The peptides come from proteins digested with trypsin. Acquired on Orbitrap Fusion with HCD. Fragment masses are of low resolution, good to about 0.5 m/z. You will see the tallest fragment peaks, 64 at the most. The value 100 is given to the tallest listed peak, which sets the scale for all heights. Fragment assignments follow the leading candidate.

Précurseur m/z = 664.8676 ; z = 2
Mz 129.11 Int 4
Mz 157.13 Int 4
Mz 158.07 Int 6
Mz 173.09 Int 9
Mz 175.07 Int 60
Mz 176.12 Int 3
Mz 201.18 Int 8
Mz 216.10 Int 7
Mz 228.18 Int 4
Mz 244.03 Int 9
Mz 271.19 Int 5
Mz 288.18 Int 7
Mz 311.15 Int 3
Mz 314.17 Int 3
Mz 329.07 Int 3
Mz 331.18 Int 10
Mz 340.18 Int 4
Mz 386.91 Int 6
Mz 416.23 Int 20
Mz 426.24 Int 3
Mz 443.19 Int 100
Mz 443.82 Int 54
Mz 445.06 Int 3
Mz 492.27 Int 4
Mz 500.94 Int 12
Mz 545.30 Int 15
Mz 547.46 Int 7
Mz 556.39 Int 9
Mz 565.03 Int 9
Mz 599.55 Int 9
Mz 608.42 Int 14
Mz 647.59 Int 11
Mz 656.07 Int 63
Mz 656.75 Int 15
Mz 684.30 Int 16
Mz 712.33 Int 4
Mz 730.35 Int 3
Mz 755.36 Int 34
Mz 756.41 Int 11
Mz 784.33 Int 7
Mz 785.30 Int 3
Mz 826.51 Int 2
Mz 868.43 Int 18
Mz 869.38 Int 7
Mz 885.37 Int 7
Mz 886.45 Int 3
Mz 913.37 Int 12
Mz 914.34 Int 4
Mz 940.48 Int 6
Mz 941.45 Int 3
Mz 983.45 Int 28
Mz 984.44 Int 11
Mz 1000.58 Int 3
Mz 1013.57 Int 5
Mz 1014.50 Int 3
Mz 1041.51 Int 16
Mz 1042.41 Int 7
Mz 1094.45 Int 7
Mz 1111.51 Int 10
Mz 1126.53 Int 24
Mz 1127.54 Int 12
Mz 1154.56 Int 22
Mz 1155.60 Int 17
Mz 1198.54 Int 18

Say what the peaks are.
175.07 -> y1 +R | 288.18 -> y2 +I | 416.23 -> y3 +Q | 545.30 -> y4 +E | 386.91 -> y6²⁺ +AR | 443.19 -> y7²⁺ +L | 1000.58 -> y8 +D | 500.94 -> y8²⁺ | 565.03 -> y9²⁺ +Q | 608.42 -> y10²⁺ +S | 201.18 -> b2 +LS | 329.07 -> b3 +Q | 784.33 -> b7 | 913.37 -> b8 +E | 1041.51 -> b9 +Q | 1154.56 -> b10 +I | 157.13 -> y1-H2O | 158.07 -> y1-NH3 | 271.19 -> y2-NH3 | 684.30 -> y5-NH3 | 755.36 -> y6-NH3 | 868.43 -> y7-NH3 | 983.45 -> y8-NH3 | 1111.51 -> y9-NH3 | 1198.54 -> y10-NH3 | 311.15 -> b3-H2O | 426.24 -> b4-H2O | 173.09 -> a2 | 1013.57 -> a9 | 656.07 -> p-H2O²⁺ | 756.41 -> y6-NH3 iso1 | 785.30 -> b7 iso1 | 869.38 -> y7-NH3 iso1 | 914.34 -> b8 iso1 | 984.44 -> y8-NH3 iso1 | 1042.41 -> b9 iso1 | 1155.60 -> b10 iso1

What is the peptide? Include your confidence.
LSQDLAREQIR (prob. 0.99)